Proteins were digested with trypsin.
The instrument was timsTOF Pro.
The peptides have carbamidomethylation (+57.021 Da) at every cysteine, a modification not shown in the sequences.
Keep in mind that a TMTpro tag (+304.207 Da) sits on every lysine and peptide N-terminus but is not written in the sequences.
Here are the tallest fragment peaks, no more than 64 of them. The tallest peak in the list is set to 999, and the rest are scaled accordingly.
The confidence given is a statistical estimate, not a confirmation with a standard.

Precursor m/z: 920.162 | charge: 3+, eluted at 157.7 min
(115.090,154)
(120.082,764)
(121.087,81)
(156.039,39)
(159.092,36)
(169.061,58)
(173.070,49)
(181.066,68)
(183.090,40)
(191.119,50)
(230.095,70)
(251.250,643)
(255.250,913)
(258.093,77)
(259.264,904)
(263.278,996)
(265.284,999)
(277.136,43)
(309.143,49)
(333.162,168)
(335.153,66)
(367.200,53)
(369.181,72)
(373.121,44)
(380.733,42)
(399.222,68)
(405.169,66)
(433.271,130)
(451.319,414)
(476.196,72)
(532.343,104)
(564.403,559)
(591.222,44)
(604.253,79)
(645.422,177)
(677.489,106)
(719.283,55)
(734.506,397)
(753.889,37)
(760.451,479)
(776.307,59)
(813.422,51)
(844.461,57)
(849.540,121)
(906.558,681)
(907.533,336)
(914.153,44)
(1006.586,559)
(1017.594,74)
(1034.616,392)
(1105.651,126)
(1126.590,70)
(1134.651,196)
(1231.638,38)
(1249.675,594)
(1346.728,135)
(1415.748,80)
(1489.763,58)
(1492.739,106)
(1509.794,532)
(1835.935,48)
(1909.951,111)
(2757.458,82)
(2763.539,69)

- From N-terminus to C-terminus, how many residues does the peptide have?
  19 residues long.

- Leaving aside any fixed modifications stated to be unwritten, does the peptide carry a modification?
  No, there is none to report.

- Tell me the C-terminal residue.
  K, that is, lysine.

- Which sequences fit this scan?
  QVLDFVQDPCFAQGDGLIK
Posterior probability: 0.99
Alternatives: none found

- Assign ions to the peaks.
  - immonium F, 120.082
- immonium F 13C, 121.087
- int. PC-CO, 230.095
- int. PC, 258.093
- int. DGLI, 399.222
- b1+, 433.271
- y1+, 451.319
- int. PCFA, 476.196
- b2+, 532.343
- y2+, 564.403
- int. PCFAQ, 604.253
- b3+, 645.422
- y3+, 677.489
- y4+, 734.506
- b4+, 760.451
- y5+, 849.540
- y6+, 906.558
- b5+, 907.533
- p-H2O+++, 914.153
- b6+, 1006.586
- y7-NH3+, 1017.594
- y7+, 1034.616
- y8+, 1105.651
- b7+, 1134.651
- b8+, 1249.675
- b9+, 1346.728
- y11+, 1509.794
- b14+, 1909.951

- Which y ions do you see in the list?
  y1, y2, y3, y4, y5, y6, y7, y8 and y11.

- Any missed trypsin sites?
  Zero missed sites.

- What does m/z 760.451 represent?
  The signal at m/z 760.451 corresponds to b4+, namely the first 4 residues (QVLD), charge 1+.

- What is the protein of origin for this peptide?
  26S proteasome non-ATPase regulatory subunit 13 (Psmd13, A0A098KXC9), residues 40 to 58; number of other genes with the same peptide: 1.